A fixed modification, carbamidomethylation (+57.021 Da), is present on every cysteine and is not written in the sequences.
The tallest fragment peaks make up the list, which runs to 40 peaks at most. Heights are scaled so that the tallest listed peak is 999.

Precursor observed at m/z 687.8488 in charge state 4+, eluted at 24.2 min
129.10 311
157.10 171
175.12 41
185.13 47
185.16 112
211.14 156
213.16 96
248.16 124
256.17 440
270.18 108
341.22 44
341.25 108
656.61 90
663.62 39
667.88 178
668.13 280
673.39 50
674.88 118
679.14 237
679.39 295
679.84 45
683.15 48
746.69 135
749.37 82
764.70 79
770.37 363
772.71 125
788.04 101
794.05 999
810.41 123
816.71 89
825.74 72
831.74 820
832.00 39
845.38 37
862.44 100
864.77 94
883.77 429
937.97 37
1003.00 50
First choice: VGVLAASM(+15.99)EAKASSQQEKEDKPAETK
Posterior probability: 90%
Chemical formula: C114H194N32O44S
Bonds covered: 9 of 25
Protein: LIM domain and actin-binding protein 1 (LIMA1, Q9UHB6)
Location: 501-526
Species: Homo sapiens
Assignments: 129.10 = a2; 157.10 = b2; 185.13 = internal LA; 185.16 = internal VL-CO; 213.16 = internal VL; 248.16 = y2; 256.17 = b3; 270.18 = internal GVL; 341.22 = internal GVLA; 673.39 = y6; 746.69 = y20^3; 770.37 = y21^3; 794.05 = y22^3; 831.74 = y23^3; 864.77 = y24^3; 883.77 = y25^3; 937.97 = y17^2

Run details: Source organism: Homo sapiens. Conditions of this sample: strain: K562; material: nuclear fraction; extract: total protein; method: nanoLC-MS/MS Q Exactive Plus, data-dependent; fraction: unfractionated. Proteolytic enzyme: trypsin. Frag. method: HCD.